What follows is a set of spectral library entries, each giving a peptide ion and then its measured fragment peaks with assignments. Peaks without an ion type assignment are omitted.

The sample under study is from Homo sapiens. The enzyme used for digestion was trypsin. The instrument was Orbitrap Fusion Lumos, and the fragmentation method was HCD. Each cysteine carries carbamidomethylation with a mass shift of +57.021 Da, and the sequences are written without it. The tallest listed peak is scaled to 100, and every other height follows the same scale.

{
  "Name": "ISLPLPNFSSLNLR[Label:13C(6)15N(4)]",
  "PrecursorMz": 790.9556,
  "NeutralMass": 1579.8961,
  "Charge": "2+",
  "peakList": {"120.0806": [3, "immonium F"],"173.1284": [3, "a2"],"183.1123": [3, "b2-H2O"],"183.1487": [21, "int LP-CO"],"185.1268": [2, "y1"],"201.1230": [6, "b2"],"211.1438": [14, "int LP"],"212.1025": [6, "int PN"],"280.1650": [2, "int SLP-H2O"],"296.1968": [9, "b3-H2O"],"298.1769": [2, "int SLP"],"324.2281": [3, "int LPL"],"359.1703": [3, "int PNF"],"393.2506": [5, "b4-H2O"],"411.2596": [6, "b4"],"506.3343": [2, "b5-H2O"],"520.7729": [3, "y9-NH3 2+"],"529.2874": [39, "y9 2+"],"585.8253": [4, "y10 2+"],"612.3710": [4, "y5"],"634.3600": [7, "y11 2+"],"690.8965": [6, "y12 2+"],"699.4028": [10, "y6"],"846.4702": [10, "y7"],"960.5137": [9, "y8"],"1056.5651": [8, "b10"],"1057.5682": [100, "y9"],"1170.6488": [9, "y10"],"1267.7042": [54, "y11"]}
}
Chance of being right: 0.99

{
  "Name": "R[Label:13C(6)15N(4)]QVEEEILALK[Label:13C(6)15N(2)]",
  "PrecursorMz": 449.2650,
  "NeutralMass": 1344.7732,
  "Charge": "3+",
  "peakList": {"137.1162": [27, "y1-H2O"],"155.1267": [46, "y1"],"157.1333": [19, "int LA-CO"],"185.1275": [43, "int LA"],"199.1802": [29, "int IL-CO"],"227.1755": [18, "int IL"],"268.2112": [46, "y2"],"295.1755": [59, "b2"],"298.2126": [24, "int ILA"],"339.2488": [64, "y3"],"366.2495": [52, "a3"],"394.2442": [100, "b3"],"452.3331": [94, "y4"],"495.2928": [19, "a4"],"523.2877": [82, "b4"],"565.4178": [46, "y5"],"624.3361": [18, "a5"],"652.3313": [67, "b5"],"694.4615": [29, "y6"],"753.3821": [28, "a6"],"763.3636": [19, "b6-H2O"],"781.3731": [99, "b6"],"823.5032": [28, "y7"],"894.4579": [20, "b7"]}
}
Chance of being right: 0.99

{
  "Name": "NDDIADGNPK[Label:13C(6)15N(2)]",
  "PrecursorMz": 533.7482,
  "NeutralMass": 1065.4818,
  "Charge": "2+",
  "peakList": {"137.1161": [11, "y1-H2O"],"157.1331": [10, "int IA-CO"],"185.1273": [15, "int IA"],"202.0816": [15, "a2"],"213.0503": [11, "b2-NH3"],"230.0767": [55, "b2"],"252.1792": [27, "y2"],"328.0778": [8, "b3-NH3"],"345.1041": [46, "b3"],"423.2445": [22, "y4"],"538.2717": [56, "y5"],"609.3090": [100, "y6"],"722.3944": [26, "y7"],"837.4211": [33, "y8"],"952.4543": [8, "y9"]}
}
Chance of being right: 0.99

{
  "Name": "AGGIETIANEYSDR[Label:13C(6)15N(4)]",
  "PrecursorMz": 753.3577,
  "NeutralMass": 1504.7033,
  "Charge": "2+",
  "peakList": {"136.0751": [33, "immonium Y"],"185.1268": [19, "y1"],"186.0871": [12, "b3"],"271.1763": [29, "a4"],"299.1725": [11, "b4"],"511.2525": [15, "b6-H2O"],"550.2521": [14, "y4"],"793.3375": [32, "y6"],"864.3750": [100, "y7"],"977.4594": [48, "y8"],"1078.5044": [71, "y9"],"1189.5464": [15, "b12-NH3"],"1207.5479": [74, "y10"]}
}
Chance of being right: 0.99

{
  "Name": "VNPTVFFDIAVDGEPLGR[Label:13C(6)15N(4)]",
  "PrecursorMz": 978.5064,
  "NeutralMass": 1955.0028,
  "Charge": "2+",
  "peakList": {"120.0810": [9, "immonium F"],"181.0969": [22, "int PT-H2O"],"185.1272": [8, "y1"],"199.1081": [8, "int PT"],"201.1232": [8, "int TV"],"212.1032": [8, "int NP"],"214.1188": [22, "b2"],"242.1497": [12, "y2"],"280.1661": [29, "int PTV-H2O"],"298.1761": [13, "int PTV"],"394.2093": [33, "b4-H2O"],"412.2183": [10, "b4"],"445.2455": [8, "int PTVF"],"452.2859": [39, "y4"],"493.2790": [14, "b5-H2O"],"638.3502": [57, "y6"],"707.3416": [18, "int PTVFFD"],"753.3823": [34, "y7"],"852.4496": [30, "y8"],"923.4844": [60, "y9"],"1036.5669": [41, "y10"],"1151.5947": [42, "y11"],"1298.6631": [56, "y12"],"1445.7338": [100, "y13"],"1544.7963": [21, "y14"],"1645.8485": [8, "y15"],"1742.9056": [10, "y16"]}
}
Chance of being right: 0.99